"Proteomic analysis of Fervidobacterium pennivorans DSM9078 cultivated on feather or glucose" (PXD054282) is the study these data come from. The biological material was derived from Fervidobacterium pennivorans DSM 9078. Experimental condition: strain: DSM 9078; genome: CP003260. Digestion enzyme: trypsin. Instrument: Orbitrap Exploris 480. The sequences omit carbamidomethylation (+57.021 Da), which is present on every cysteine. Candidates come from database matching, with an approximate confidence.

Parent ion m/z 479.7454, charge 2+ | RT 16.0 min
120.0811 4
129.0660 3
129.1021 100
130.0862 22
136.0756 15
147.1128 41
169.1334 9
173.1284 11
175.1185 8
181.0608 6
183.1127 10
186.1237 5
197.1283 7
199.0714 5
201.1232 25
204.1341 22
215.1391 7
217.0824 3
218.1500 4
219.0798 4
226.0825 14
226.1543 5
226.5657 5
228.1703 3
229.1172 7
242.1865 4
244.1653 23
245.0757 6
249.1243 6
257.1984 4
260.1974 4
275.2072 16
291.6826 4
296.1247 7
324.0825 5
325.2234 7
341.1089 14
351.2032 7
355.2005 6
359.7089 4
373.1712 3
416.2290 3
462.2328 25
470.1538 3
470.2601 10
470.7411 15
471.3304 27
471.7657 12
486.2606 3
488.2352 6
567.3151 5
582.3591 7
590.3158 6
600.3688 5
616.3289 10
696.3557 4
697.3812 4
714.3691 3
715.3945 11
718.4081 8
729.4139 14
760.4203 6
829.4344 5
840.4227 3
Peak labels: 147.1128 = y1, 275.2072 = y2, 471.3304 = y4, 600.3688 = y5, 715.3945 = y6, 829.4344 = y7, 129.1021 = y1-H2O, 130.0862 = y1-NH3, 257.1984 = y2-H2O, 582.3591 = y5-H2O, 291.6826 = y5-H2O^2+, 697.3812 = y6-H2O, 226.0825 = b2-H2O, 341.1089 = b3-H2O, 470.1538 = b4-H2O, 470.7411 = precursor-H2O^2+, 325.2234 = PVK internal
Likeliest peptide: ENDEPVKK, 99%
Formula: C40H67N11O16
Theoretical neutral mass: 957.4767 Da
Error: -0.5 ppm
Bonds covered: 6 of 7
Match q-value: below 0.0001
Protein: NADH:ubiquinone oxidoreductase, NADH-binding (51 kD) subunit (Ferpe_0861, H9UBT2)
Protein positions: 75-82
Measured neutral mass: 957.476 Da
Specificity: one end was not made by the enzyme
Order taken from the database: P5-V6